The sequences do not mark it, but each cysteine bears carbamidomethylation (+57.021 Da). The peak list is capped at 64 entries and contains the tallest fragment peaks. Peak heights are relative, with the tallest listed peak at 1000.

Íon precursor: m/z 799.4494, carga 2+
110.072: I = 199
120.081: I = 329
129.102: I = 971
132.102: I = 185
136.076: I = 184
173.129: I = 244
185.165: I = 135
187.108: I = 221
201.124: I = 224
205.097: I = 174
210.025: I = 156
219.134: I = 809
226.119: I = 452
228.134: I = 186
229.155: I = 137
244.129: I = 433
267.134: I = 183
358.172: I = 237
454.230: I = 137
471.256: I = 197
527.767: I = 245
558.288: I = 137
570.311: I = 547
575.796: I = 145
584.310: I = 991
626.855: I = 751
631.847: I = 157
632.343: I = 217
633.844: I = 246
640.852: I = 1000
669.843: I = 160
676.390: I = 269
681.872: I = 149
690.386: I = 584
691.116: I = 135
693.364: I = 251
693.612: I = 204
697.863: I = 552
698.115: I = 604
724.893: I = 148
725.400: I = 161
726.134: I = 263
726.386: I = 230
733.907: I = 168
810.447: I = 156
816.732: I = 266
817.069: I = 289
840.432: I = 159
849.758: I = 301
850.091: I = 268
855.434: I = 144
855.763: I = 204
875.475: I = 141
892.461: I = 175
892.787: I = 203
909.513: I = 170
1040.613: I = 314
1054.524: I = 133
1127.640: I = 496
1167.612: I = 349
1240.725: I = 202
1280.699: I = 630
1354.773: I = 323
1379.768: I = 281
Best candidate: DKNISPRENILVSL - confident
Mods: none
Theoretical neutral mass: 1596.8835 Da
Backbone bonds with an ion: 9 of 13
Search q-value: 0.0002
Protein match: Stearoyl-CoA desaturase (SCD, O00767)
Location: 277-290
Organism: Homo sapiens
Order not shown by the fragments: D1-K2, P6-N9
Explained peaks:
110.072: I = 199 <?>
120.081: I = 329 <?>
129.102: I = 971 <?>
132.102: I = 185 <y1>
136.076: I = 184 <?>
173.129: I = 244 <?>
185.165: I = 135 <?>
187.108: I = 221 <int(VS)>
201.124: I = 224 <y2-H2O>
205.097: I = 174 <?>
210.025: I = 156 <?>
219.134: I = 809 <y2>
226.119: I = 452 <b2-H2O>
228.134: I = 186 <int(NI)>
229.155: I = 137 <?>
244.129: I = 433 <b2>
267.134: I = 183 <?>
358.172: I = 237 <b3>
454.230: I = 137 <b4-NH3>
471.256: I = 197 <b4>
527.767: I = 245 <b9(2+)>
558.288: I = 137 <b5>
570.311: I = 547 <?>
575.796: I = 145 <b10-NH3(2+)>
584.310: I = 991 <b10(2+)>
626.855: I = 751 <?>
631.847: I = 157 <b11-H2O(2+)>
632.343: I = 217 <b11-NH3(2+)>
633.844: I = 246 <?>
640.852: I = 1000 <b11(2+)>
669.843: I = 160 <?>
676.390: I = 269 <?>
681.872: I = 149 <b12-NH3(2+)>
690.386: I = 584 <b12(2+)>
691.116: I = 135 <?>
693.364: I = 251 <?>
693.612: I = 204 <?>
697.863: I = 552 <?>
698.115: I = 604 <?>
724.893: I = 148 <b13-H2O(2+)>
725.400: I = 161 <b13-H2O(2+)+i>
726.134: I = 263 <?>
726.386: I = 230 <?>
733.907: I = 168 <b13(2+)>
810.447: I = 156 <?>
816.732: I = 266 <?>
817.069: I = 289 <?>
840.432: I = 159 <?>
849.758: I = 301 <?>
850.091: I = 268 <?>
855.434: I = 144 <?>
855.763: I = 204 <?>
875.475: I = 141 <?>
892.461: I = 175 <?>
892.787: I = 203 <?>
909.513: I = 170 <?>
1040.613: I = 314 <y9>
1054.524: I = 133 <b9>
1127.640: I = 496 <y10>
1167.612: I = 349 <b10>
1240.725: I = 202 <y11>
1280.699: I = 630 <b11>
1354.773: I = 323 <y12>
1379.768: I = 281 <b12>

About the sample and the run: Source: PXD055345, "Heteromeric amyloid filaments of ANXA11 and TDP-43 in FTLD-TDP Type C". The specimen is from Homo sapiens. Conditions of this sample: material: prefrontal cortex, sarkosyl-insoluble filament extract; clinical group: FTLD-TDP type C; extract: sarkosyl-insoluble, chymotrypsin digest; fraction: 3. Enzyme: chymotrypsin. Tandem mass spectra were obtained on Q Exactive Plus by means of HCD fragmentation.